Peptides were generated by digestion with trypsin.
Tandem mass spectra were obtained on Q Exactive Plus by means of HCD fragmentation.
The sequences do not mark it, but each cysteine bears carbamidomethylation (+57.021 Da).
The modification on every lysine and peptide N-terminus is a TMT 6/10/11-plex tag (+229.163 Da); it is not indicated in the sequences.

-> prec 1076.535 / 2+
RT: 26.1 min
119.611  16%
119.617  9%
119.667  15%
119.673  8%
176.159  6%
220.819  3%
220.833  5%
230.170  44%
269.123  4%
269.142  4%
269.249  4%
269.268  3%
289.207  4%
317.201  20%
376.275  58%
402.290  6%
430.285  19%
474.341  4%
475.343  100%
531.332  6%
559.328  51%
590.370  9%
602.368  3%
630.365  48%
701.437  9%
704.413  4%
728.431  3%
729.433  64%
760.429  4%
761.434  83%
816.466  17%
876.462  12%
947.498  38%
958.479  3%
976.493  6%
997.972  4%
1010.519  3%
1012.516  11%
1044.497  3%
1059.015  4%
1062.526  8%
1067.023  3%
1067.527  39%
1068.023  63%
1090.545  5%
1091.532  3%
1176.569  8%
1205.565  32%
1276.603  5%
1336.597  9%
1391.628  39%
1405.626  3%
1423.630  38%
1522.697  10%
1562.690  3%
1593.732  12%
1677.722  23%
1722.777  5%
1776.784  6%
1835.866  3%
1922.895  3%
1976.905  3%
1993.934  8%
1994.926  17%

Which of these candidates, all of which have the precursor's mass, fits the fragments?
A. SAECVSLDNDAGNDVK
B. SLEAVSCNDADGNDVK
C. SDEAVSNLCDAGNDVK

B (SLEAVSCNDADGNDVK).

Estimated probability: 99%
Assigned peaks:
230.170 tag ion
289.207 a1
317.201 b1
376.275 y1
402.290 a2
430.285 b2
475.343 y2
531.332 a3
559.328 b3
590.370 y3
602.368 a4
630.365 b4
701.437 a5
704.413 y4
729.433 b5
761.434 y5
816.466 b6
876.462 y6
947.498 y7
958.479 b7-H2O
976.493 b7
1062.526 y8
1067.527 prec-H2O++
1068.023 prec-NH3++
1090.545 b8
1176.569 y9
1205.565 b9
1276.603 b10
1336.597 y10
1391.628 b11
1405.626 y11-H2O
1423.630 y11
1522.697 y12
1562.690 b13
1593.732 y13
1677.722 b14
1722.777 y14
1776.784 b15
1835.866 y15